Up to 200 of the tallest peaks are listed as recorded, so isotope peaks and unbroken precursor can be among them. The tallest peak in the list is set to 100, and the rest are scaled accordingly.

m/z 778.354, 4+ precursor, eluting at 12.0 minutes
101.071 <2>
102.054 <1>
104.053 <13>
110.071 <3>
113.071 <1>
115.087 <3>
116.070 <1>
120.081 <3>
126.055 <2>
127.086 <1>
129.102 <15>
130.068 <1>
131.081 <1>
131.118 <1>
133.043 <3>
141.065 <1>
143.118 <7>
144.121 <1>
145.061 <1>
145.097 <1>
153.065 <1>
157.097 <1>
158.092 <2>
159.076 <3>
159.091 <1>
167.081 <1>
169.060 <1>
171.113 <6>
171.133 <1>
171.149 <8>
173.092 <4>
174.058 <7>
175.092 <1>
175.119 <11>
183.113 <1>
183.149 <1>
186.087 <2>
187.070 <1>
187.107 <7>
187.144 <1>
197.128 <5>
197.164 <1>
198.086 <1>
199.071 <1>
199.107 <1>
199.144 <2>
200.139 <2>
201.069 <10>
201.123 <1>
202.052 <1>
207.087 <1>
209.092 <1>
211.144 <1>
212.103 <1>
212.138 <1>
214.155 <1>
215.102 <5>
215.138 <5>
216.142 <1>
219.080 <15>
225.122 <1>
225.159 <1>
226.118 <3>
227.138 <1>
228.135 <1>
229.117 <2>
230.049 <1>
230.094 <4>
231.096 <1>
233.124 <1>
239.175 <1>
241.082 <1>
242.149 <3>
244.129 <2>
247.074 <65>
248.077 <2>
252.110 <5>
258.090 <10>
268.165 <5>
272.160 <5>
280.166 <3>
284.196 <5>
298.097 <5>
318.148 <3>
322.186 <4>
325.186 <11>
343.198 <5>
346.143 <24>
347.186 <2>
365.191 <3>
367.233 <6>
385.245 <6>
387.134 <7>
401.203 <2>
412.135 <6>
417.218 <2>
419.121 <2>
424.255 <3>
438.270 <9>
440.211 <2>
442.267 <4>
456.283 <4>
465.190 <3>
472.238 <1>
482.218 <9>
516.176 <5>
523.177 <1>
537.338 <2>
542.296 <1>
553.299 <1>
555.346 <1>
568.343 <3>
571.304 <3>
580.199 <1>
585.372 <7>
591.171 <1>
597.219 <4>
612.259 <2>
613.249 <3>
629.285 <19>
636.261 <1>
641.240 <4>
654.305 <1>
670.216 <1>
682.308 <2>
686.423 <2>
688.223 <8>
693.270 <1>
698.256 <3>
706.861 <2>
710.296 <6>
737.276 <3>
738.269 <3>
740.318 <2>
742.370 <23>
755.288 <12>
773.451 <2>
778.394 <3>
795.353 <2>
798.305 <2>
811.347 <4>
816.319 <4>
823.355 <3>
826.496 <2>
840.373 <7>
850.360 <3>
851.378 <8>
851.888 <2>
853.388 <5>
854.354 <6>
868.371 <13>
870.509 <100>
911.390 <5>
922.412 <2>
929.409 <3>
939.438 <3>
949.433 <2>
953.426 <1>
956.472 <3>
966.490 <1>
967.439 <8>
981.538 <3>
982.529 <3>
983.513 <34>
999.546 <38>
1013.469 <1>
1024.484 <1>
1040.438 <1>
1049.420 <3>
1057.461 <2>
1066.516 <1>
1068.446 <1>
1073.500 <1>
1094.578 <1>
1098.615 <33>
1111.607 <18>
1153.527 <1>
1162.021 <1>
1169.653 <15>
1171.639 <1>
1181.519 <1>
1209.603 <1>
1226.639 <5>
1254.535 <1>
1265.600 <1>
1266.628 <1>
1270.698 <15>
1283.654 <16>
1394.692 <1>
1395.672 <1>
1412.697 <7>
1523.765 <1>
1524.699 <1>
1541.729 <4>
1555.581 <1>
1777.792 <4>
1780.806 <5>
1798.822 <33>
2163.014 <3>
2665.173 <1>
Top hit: MDVVGTGQC[Carbamidomethyl]HNIPC[Carbamidomethyl]EEGDKLQLFC[Carbamidomethyl]FR (99%)
Formula: C131H204N38O42S4
Share of listed intensity explained: 38%
Bond coverage: 17 of 25
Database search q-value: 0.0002
Measured neutral mass: 3109.387 Da
Stretches of unproven order: M1-D2, V4-Q8, N11-I12, P13-C14, L20-Q21
Peak annotations:
| m/z | ion |
|---|---|
| 247.074 | b2 |
| 983.513 | y7 |
| 1798.822 | y14 |
| 346.143 | b3 |
| 742.370 | y5 |
| 629.285 | y4 |
| 1111.607 | y8 |
| 1283.654 | y10 |
| 219.080 | a2 |
| 104.053 | M immonium |
| 175.119 | y1 |
| 325.186 | int(NIP) |
| 482.218 | y3 |
| 688.223 | int(PC[Carbamidomethyl]EEGD) |
| 387.134 | int(PC[Carbamidomethyl]E) |
| 1412.697 | y11 |
| 516.176 | int(PC[Carbamidomethyl]EE) |
| 1780.806 | y14-H2O |
| 1226.639 | y9 |
| 1541.729 | y12 |
| 322.186 | y2 |
| 110.071 | H immonium |
| 2163.014 | y17 |
| 465.190 | y3-NH3 |
| 365.191 | int(HNI) |
| 120.081 | F immonium |
| 133.043 | C(cam) immonium |
| 318.148 | a3 |
| 419.121 | int(C[Carbamidomethyl]EE) |
| 612.259 | y4-NH3 |
| 248.077 | b2 M+1 |
| 158.092 | y1-NH3 |
| 101.071 | Q immonium |
| 966.490 | y7-NH3 |
| 102.054 | E immonium |
| 1094.578 | y8-NH3 |
| 1394.692 | y11-H2O |
| 1013.469 | y16^2 |
| 1162.021 | y18^2 |
| 1209.603 | y9-NH3 |
| 1073.500 | y17-NH3^2 |
| 1266.628 | y10-NH3 |
| 1395.672 | y11-NH3 |

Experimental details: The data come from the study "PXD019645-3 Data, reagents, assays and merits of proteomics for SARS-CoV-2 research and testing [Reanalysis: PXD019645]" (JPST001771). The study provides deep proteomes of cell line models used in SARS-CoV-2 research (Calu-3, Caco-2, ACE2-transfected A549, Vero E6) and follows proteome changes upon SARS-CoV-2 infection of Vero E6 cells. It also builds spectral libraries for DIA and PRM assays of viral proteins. The proteins were cleaved with trypsin. Note that the instrument was Orbitrap Fusion Lumos.